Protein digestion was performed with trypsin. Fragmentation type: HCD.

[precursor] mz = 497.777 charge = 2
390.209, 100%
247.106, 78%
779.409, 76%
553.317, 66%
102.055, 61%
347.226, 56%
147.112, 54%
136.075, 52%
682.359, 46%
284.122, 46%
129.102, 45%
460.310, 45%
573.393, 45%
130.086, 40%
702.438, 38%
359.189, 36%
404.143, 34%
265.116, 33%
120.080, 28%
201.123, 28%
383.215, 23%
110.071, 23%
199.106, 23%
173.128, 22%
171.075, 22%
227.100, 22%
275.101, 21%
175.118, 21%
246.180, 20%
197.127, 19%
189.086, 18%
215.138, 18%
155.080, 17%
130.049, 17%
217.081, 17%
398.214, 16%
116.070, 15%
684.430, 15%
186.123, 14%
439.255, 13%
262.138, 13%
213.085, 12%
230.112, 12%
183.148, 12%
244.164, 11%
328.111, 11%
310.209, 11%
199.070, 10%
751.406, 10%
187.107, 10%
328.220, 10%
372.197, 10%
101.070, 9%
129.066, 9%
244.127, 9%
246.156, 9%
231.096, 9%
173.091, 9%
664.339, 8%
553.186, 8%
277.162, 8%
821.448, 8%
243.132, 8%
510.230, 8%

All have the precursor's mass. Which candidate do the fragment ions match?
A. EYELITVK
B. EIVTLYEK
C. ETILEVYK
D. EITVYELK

The answer is EYELITVK, option A. The matched b and y ions number 6 for A, 2 for B, 2 for C and 2 for D.

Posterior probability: 0.99
Fragment assignments:
- a1, 102.055
- y1-H2O, 129.102
- y1-NH3, 130.086
- imm. Y, 136.075
- y1, 147.112
- y2, 246.180
- a2, 265.116
- b2-H2O, 275.101
- int. LIT-H2O, 310.209
- int. LIT, 328.220
- y3, 347.226
- b3-H2O, 404.143
- y4, 460.310
- y5, 573.393
- y6-H2O, 684.430
- y6, 702.438